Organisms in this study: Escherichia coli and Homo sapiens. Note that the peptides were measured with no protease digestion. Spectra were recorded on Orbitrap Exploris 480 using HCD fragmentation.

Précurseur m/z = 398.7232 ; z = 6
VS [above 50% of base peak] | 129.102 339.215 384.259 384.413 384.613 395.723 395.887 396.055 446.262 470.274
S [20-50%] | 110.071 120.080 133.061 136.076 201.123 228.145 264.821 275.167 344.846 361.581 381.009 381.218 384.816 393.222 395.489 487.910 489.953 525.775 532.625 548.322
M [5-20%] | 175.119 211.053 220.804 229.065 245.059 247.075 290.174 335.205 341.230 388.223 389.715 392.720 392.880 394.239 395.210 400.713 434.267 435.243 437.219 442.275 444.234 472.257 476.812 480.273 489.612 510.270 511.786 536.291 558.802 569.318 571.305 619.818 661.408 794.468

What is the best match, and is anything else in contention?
{"RALEARIRQKDEEDKARFR": "99%"}

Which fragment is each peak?
120.080 is immonium F, 175.119 is y1, 228.145 is b2, 264.821 is y6+++, 275.167 is y4++, 339.215 is y5++, 341.230 is b3, 395.723 is precursor-H2O^6, 395.887 is precursor-NH3^6, 396.055 is precursor-NH3^6 isotope, 442.275 is a4, 470.274 is b4, 489.612 is b12+++, 525.775 is y8++, 532.625 is b13+++

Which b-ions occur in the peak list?
b2, b3, b4, b12 and b13.